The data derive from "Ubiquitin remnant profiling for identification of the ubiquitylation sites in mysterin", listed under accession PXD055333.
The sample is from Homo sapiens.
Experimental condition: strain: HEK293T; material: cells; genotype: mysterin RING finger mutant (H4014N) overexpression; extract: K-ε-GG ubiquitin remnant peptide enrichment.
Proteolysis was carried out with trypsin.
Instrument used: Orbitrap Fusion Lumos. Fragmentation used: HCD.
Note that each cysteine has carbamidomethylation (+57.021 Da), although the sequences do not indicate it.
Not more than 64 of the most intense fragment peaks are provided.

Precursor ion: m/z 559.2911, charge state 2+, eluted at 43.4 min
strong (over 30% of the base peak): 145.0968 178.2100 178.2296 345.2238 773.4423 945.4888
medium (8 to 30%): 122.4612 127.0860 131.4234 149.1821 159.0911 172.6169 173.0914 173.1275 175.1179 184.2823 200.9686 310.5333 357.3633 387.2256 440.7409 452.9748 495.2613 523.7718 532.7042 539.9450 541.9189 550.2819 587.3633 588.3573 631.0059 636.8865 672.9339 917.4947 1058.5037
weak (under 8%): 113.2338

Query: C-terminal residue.
It is arginine (R).

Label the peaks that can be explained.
{"y1 +R": 175.1179, "y3 +GL": 345.2238, "y4 +K[GG]": 587.3633, "y5 +W": 773.4423, "y5++": 387.2256, "y7 +GD": 945.4888, "y8++ +T": 523.7718, "b2 +AT": 173.0914, "a2": 145.0968, "prec-H2O++": 550.2819, "immonium W": 159.0911}

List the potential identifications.
ATGDWK[GG]GLR
Confidence: 99%

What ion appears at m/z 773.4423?
The identity of the m/z 773.4423 peak is y5: the last 5 residues (WKGLR), charge 1+.

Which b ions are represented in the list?
b2.

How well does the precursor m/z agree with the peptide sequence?
Calculation gives m/z 559.2911, hence an error of 0.0 ppm.

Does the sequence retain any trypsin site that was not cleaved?
No site was missed.